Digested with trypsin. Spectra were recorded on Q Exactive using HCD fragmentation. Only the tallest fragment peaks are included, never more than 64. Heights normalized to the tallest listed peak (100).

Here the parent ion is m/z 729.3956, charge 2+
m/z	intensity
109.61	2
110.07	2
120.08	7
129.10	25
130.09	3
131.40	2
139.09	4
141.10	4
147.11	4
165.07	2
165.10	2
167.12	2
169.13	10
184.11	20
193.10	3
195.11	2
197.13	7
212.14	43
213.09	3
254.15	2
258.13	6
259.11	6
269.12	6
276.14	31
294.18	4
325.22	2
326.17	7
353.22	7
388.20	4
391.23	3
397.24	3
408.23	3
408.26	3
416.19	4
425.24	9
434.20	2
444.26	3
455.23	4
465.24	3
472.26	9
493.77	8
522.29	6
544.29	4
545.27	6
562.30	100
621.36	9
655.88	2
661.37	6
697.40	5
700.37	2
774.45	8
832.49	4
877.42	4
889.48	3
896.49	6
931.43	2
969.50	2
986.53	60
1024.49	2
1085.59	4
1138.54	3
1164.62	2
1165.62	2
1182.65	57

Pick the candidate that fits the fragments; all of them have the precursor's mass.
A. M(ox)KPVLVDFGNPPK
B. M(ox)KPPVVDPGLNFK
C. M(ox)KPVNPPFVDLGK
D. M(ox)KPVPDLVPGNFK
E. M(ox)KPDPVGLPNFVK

Answer: D
Matched b and y ion counts: 8 for A, 9 for B, 8 for C, 17 for D and 6 for E.

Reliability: 0.99
Identified fragments: 562.30 is y5; 986.53 is y9; 1182.65 is y11; 212.14 is b2-CH4SO; 276.14 is b2; 129.10 is y1-H2O; 169.13 is PV-CO internal; 621.36 is PVPDLV internal; 425.24 is VPDL internal; 472.26 is b4; 493.77 is y9++; 774.45 is y7; 197.13 is PV internal; 120.08 is Imm-F; 326.17 is PDL internal; 259.11 is b2-NH3; 522.29 is PVPDL internal; 896.49 is b8; 545.27 is y5-NH3; 661.37 is y6; 269.12 is PGN internal; 258.13 is b2-H2O; 697.40 is prec-CH4SO++; 416.19 is PGNF internal; 294.18 is y2; 455.23 is b4-NH3; 832.49 is b8-CH4SO; 147.11 is y1; 1085.59 is y10; 444.26 is a4; 889.48 is y8; 465.24 is y4; 213.09 is PD internal; 408.23 is y3; 130.09 is y1-NH3; 1165.62 is y11-NH3; 969.50 is y9-NH3; 1164.62 is b11; 655.88 is y12++; 254.15 is VPG internal; 325.22 is KPV internal